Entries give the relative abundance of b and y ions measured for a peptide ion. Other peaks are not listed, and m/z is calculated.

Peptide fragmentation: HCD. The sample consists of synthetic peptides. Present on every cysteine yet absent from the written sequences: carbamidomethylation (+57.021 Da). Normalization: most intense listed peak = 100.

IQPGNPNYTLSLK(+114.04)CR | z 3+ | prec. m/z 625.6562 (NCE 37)
175.119 22 y1
242.150 44 b2
335.150 19 y2
345.689 3 y4++
389.205 3 y5++
510.267 5 b5
577.287 32 y3
683.351 8 y10++
690.372 30 y4
721.363 3 b7
777.404 100 y5
817.409 4 y13++
890.488 68 y6
991.535 84 y7
1154.599 43 y8
1268.642 19 y9
1365.694 47 y10
1536.759 6 y12

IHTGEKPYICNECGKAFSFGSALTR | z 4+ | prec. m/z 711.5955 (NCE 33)
175.119 16 y1
251.150 100 b2
276.167 6 y2
352.198 10 b3
389.251 7 y3
460.288 10 y4
538.262 7 b5
547.320 12 y5
604.341 62 y6
666.357 5 b6
701.351 8 y13++
721.840 3 b12++
726.675 2 y19+++
751.410 41 y7
769.373 3 y20+++
822.894 7 y15++
830.366 6 b14++
838.442 66 y8
865.077 7 y23+++
894.414 5 b15++
902.909 20 y16++
926.473 6 b8
959.451 8 y17++
985.510 53 y9
1039.557 5 b9
1040.983 5 y18++
1056.547 47 y10
1089.509 22 y19++
1184.642 5 y11
1241.664 10 y12
1401.694 7 y13

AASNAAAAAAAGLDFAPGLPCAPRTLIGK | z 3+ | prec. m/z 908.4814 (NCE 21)
344.156 14 b4
415.194 29 b5
486.231 14 b6
556.816 29 y10++
628.305 14 b8
690.395 43 y13++
699.342 14 b9
770.379 14 b10
841.416 29 b11
942.014 71 y18++
977.533 57 y19++
1013.051 57 y20++
1048.570 71 y21++
1084.088 86 y22++
1112.625 14 y10
1119.607 86 y23++
1126.549 14 b14
1155.125 100 y24++
1190.644 43 y25++

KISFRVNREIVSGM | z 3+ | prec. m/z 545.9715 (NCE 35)
150.058 28 y1
207.080 15 y2
242.186 2 b2
294.112 6 y3
501.304 1 b8++
565.825 6 b9++
622.367 6 b10++
654.348 4 y11++
671.901 7 b11++
697.864 100 y12++
715.417 6 b12++
743.928 18 b13++
754.406 91 y13++
1004.519 1 y9

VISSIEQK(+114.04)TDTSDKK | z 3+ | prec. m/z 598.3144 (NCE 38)
147.113 44 y1
213.160 53 b2
275.208 78 y2
300.192 4 b3
390.235 13 y3
477.267 32 y4
518.767 6 y8++
578.314 58 y5
582.796 9 y9++
647.318 24 y10++
693.341 40 y6
703.860 13 y11++
747.376 7 y12++
790.892 36 y13++
794.389 100 y7
847.434 5 y14++
1036.527 68 y8
1164.585 29 y9
1293.628 41 y10

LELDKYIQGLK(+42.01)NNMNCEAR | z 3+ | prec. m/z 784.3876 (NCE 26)
175.119 12 y1
243.134 35 b2
246.156 10 y2
535.229 15 y4
589.756 10 y9++
649.272 54 y5
672.382 9 b11++
762.403 47 b6
780.313 33 y6
851.945 8 b14++
875.487 34 b7
894.356 42 y7
998.472 9 y16++
1003.546 27 b8
1008.399 100 y8
1055.014 44 y17++
1060.567 36 b9
1119.536 13 y18++
1173.651 24 b10
1178.504 37 y9
1348.610 9 y11

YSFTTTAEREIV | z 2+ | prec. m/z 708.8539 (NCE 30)
251.103 35 b2
398.171 4 b3
499.219 4 b4
516.314 16 y4
583.806 3 y10++
645.357 25 y5
716.394 52 y6
817.441 80 y7
918.489 100 y8
1019.537 83 y9
1166.605 37 y10
1253.637 20 y11

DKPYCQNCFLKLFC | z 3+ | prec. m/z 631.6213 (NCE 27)
179.048 100 y1
244.129 28 b2
326.117 37 y2
332.642 3 b5++
340.694 3 y5++
396.671 2 b6++
414.228 3 y6++
439.201 9 y3
453.692 13 b7++
494.243 7 y7++
504.245 9 b4
533.708 18 b8++
551.265 3 y8++
567.296 39 y4
607.242 2 b9++
615.294 2 y9++
663.784 2 b10++
664.276 11 b5
680.380 58 y5
695.309 4 y10++
727.831 7 b11++
776.841 5 y11++
784.373 27 b12++
792.334 10 b6
825.367 34 y12++
827.448 44 y6
857.908 20 b13++
906.377 11 b7
987.479 17 y7
1066.408 10 b8
1101.522 5 y8
1213.476 6 b9
1229.581 1 y9
1326.561 8 b10
1389.611 1 y10
1454.656 2 b11

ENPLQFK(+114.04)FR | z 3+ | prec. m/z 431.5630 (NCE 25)
175.119 5 y1
244.093 11 b2
282.666 5 y3++
322.187 34 y2
341.146 2 b3
356.200 26 y4++
420.230 7 y5++
454.230 4 b4
476.772 6 y6++
525.298 100 y7++
564.325 15 y3
711.394 23 y4
839.452 19 y5
952.536 5 y6

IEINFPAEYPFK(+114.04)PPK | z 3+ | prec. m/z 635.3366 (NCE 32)
147.113 5 y1
243.134 36 b2
244.166 12 y2
341.218 100 y3
356.218 5 b3
414.242 62 y6++
470.261 9 b4
495.774 8 y7++
583.356 23 y4
617.329 27 b5
644.340 18 y10++
717.874 7 y11++
730.425 18 y5
785.419 7 b7
827.477 97 y6
914.462 12 b8
990.541 16 y7
1077.525 3 b9
1119.583 7 y8
1190.620 5 y9
1287.673 17 y10

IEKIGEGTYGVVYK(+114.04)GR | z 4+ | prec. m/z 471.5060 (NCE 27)
175.119 2 y1
232.140 20 y2
237.643 2 y3++
243.134 7 b2
319.174 21 y4++
368.709 17 y5++
371.229 2 b3
414.727 2 b8++
418.243 1 y6++
446.754 1 y7++
474.278 44 y3
484.313 1 b4
496.258 2 b9++
524.769 14 b10++
528.285 2 y8++
551.294 3 b14+++
574.303 4 b11++
578.809 1 y9++
590.644 3 y15+++
637.342 100 y4
670.377 2 b6
700.352 2 y12++
727.398 2 b7
736.410 30 y5
828.446 4 b8
835.478 2 y6
885.463 1 y15++
892.500 3 y7
1048.531 14 b10
1147.599 4 b11

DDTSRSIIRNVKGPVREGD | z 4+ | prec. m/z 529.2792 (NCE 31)
134.045 8 y1
191.066 5 y2
231.061 18 b2
336.669 59 y6++
365.180 51 y7++
429.227 5 y8++
447.253 3 y12+++
476.210 18 y4
481.595 21 b13+++
513.946 6 b14+++
522.775 7 b9++
575.278 32 y5
579.797 21 b10++
595.003 17 y16+++
599.003 5 b16+++
628.685 62 y17+++
629.331 52 b11++
642.017 3 b17+++
661.024 13 b18+++
667.027 21 y18+++
670.376 11 y12++
672.331 34 y6
693.378 100 b12++
721.889 27 b13++
729.353 81 y7

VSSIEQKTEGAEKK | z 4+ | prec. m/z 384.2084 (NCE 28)
147.113 18 y1
187.108 13 b2
238.147 2 y4++
266.658 6 y5++
275.208 23 y2
381.703 5 y7++
404.250 6 y3
420.898 17 y11+++
437.237 3 b8++
445.751 11 y8++
449.909 8 y12+++
475.287 3 y4
478.919 13 y13+++
509.780 25 y9++
532.309 28 y5
565.788 66 b11++
574.301 100 y10++
630.843 82 y11++
661.352 13 y6
674.359 26 y12++
762.399 23 y7
890.494 10 y8
1002.510 1 b9
1018.553 3 y9